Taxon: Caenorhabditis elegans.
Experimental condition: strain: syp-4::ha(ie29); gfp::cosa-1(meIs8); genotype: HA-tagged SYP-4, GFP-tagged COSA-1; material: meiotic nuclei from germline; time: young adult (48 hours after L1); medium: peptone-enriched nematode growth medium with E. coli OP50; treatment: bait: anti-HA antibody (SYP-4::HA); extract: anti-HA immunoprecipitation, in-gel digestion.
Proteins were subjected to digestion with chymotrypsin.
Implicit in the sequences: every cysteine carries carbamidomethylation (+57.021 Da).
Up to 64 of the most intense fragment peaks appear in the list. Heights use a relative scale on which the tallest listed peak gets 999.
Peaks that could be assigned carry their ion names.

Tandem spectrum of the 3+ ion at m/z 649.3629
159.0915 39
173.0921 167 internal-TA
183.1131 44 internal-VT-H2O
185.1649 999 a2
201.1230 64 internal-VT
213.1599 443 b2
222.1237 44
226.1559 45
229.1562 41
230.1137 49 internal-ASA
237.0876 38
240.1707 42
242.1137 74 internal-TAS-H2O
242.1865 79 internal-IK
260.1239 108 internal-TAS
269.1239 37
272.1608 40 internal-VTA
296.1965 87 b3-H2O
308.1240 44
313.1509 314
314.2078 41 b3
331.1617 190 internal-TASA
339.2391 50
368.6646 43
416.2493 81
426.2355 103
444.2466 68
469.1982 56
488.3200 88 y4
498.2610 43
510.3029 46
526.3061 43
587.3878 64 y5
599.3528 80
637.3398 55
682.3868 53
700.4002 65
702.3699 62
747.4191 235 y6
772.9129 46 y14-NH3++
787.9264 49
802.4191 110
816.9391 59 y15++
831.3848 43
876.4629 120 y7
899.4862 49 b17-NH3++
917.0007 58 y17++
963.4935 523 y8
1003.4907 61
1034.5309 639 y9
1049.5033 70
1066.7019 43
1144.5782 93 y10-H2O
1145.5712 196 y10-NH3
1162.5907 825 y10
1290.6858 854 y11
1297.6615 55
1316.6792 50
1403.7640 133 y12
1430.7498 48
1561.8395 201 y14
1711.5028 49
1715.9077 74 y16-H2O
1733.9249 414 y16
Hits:
1. LVTASAIKQASECVRSIL (confidence 0.99)
PTMs: only the fixed ones | Formula: C83H148N24O27S | Precursor mass error: +0.1 ppm | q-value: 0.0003 | Precursor neutral mass: 1945.067 Da